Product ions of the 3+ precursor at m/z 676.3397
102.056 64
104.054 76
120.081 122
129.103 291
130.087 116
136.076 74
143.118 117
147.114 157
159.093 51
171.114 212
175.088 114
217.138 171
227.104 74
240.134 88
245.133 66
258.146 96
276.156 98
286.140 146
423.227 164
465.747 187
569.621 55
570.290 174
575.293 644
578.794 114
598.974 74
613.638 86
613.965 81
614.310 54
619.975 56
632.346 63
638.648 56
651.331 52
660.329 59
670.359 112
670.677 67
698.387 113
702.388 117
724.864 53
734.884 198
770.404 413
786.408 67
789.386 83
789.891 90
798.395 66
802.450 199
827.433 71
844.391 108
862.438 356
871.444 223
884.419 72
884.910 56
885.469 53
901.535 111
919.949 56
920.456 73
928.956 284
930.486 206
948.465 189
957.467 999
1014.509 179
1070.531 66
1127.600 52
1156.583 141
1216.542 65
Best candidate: LGDW(+15.99)AERIGWEKFFEK (prob. 90%)
Mods: oxidation on W4
Chemical formula: C96H135N23O26
Theoretical neutral mass: 2025.9949 Da
Error: +1.2 ppm
Explained intensity: 59%
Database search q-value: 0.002
Order not shown by the fragments: none
Annotation: b(8) (957.467) | y(12)(2+) (770.404) | y(13)-H2O(2+) (862.438) | y(1)-H2O (129.103) | y(14)(2+) (928.956) | y(13)(2+) (871.444) | b(2) (171.114) | y(11)(2+) (734.884) | y(15)-H2O(2+) (948.465) | b(9) (1014.509) | y(4) (570.290) | y(3) (423.227) | y(1) (147.114) | b(3) (286.140) | imm F (120.081) | a(2) (143.118) | y(1)-NH3 (130.087) | y(5) (698.387) | y(10)(2+) (670.359) | b(7) (844.391) | y(2) (276.156) | a(3) (258.146) | y(14)-NH3(2+) (920.456) | y(6) (827.433) | y(8) (1070.531) | imm E (102.056) | y(15)(3+) (638.648) | y(14)-H2O(2+) (919.949) | imm W (159.093)

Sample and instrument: Origin (species): Desulfofundulus sp. TPOSR. The sample: strain: TPOSR (DSM 110707); genome: GCF_011393055.1; material: cells; treatment: lactate (20 mM) as electron donor; time: mid-exponential phase. Proteolytic enzyme: trypsin. Peptides were fragmented with HCD and the spectra were recorded on Orbitrap Exploris 480.